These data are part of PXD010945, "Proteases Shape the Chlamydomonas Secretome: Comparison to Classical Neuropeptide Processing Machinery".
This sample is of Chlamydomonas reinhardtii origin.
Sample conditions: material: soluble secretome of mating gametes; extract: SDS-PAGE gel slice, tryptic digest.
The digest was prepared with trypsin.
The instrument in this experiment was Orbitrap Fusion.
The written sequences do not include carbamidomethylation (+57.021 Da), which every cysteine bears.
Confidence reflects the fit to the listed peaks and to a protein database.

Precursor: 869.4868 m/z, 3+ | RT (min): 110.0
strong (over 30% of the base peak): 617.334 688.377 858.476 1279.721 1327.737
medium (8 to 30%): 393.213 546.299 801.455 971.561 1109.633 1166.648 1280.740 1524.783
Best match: KLLTQPEEVAGLPATSLGLAAQTAAR
Match probability: 90%
Not ruled out: none found
Calculated monoisotopic mass: 2605.4439 Da
Explained intensity: 90%
Backbone bonds with an ion: 9 of 25
Fragment annotation: 546.299 (y5); 617.334 (y6); 688.377 (y7); 801.455 (y8); 858.476 (y9); 971.561 (y10); 1109.633 (b10); 1166.648 (b11); 1279.721 (b12); 1327.737 (y14)